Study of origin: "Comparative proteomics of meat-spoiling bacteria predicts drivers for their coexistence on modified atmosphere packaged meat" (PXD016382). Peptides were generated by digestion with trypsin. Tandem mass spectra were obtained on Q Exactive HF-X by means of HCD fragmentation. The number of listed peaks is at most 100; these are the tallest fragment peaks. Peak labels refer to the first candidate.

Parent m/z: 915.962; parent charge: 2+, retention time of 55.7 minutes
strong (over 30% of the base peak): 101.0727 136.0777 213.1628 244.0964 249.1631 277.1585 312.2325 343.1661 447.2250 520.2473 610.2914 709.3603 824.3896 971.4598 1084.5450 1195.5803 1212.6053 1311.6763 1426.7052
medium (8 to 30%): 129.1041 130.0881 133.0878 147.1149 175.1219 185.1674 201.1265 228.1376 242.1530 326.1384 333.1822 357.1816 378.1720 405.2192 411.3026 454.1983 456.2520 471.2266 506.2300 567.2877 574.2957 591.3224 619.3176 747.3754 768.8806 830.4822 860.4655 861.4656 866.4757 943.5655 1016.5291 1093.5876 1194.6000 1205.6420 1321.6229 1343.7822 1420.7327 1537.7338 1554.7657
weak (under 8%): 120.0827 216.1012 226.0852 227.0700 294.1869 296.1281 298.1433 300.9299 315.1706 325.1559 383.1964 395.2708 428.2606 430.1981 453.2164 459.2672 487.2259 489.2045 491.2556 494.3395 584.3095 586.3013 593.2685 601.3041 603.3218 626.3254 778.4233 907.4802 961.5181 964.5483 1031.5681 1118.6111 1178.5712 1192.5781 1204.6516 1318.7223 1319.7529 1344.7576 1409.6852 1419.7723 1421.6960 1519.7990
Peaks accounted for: y1 (147.1149); y3 (333.1822); y4 (447.2250); y5 (610.2914); y6 (709.3603); y7 (824.3896); y8 (971.4598); y9 (1084.5450); y10 (1212.6053); y11 (1311.6763); y12 (1426.7052); y13 (1554.7657); b2 (277.1585); b3 (405.2192); b4 (520.2473); b5 (619.3176); b6 (747.3754); b7 (860.4655); y1-H2O (129.1041); y1-NH3 (130.0881); y3-H2O (315.1706); y4-NH3 (430.1981); y5-NH3 (593.2685); y10-H2O (1194.6000); y10-NH3 (1195.5803); y12-NH3 (1409.6852); y13-H2O²⁺ (768.8806); b5-H2O (601.3041); a2 (249.1631); a5 (591.3224); int. QD-CO (216.1012); int. VQ (228.1376); int. LQ (242.1530); int. QD (244.0964); int. QDV (343.1661); int. LQD (357.1816); int. DVY (378.1720); int. LQDV (456.2520); int. QDVQ (471.2266); imm. Q (101.0727); imm. F (120.0827); imm. Y (136.0777); b7 M+1 (861.4656)
Proposed peptide: YLQDVQLFDVYNGEK - secure
Modifications: none; Calculated mass: 1829.8836 Da; Matched intensity: 72%; Backbone bonds with an ion: 12 of 14; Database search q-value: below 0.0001; From protein: Phenylalanine--tRNA ligase beta subunit (pheT, A0AAW8RFV6); Position in protein: 748-762; Protein's organism: Carnobacterium divergens; Precursor neutral mass: 1829.909 Da; Residues the ladder does not order: Y1-L2, G13-E14